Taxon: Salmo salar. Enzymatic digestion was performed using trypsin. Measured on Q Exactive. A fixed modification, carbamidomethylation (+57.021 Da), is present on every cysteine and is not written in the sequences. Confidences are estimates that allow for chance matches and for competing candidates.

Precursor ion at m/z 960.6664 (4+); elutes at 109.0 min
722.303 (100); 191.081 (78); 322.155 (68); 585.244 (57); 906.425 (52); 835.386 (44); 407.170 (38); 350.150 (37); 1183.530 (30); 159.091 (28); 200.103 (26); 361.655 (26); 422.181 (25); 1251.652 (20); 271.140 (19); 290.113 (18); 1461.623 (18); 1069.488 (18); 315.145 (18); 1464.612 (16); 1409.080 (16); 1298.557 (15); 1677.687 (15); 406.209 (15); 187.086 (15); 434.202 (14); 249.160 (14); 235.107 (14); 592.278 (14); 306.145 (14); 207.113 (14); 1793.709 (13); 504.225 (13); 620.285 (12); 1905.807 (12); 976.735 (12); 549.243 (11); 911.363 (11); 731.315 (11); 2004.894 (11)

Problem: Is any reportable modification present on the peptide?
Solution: None.

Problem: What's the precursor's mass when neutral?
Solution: Take the m/z, subtract 1.00728, multiply what remains by 4, and you get 3838.636 Da.

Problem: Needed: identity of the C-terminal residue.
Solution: Arginine (R)

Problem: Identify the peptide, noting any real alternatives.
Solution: YWGAAAYLQSGNDDHWVIDTDYDNYAIHYSCR - 99%

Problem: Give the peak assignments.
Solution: 159.091 [W immonium], 200.103 [internal-GAA], 207.113 [internal-AY-CO], 235.107 [internal-AY], 271.140 [internal-GAAA], 306.145 [internal-AAY], 315.145 [internal-WGA], 322.155 [a2], 350.150 [b2], 361.655 [y5++], 407.170 [b3], 422.181 [y3], 549.243 [b5], 585.244 [y4], 620.285 [b6], 722.303 [y5], 731.315 [y11++], 835.386 [y6], 906.425 [y7], 1069.488 [y8], 1183.530 [y9], 1298.557 [y10], 1461.623 [y11], 1677.687 [y13], 1905.807 [y15]

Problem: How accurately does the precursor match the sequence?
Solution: Calc. m/z 960.6668, error -0.5 ppm.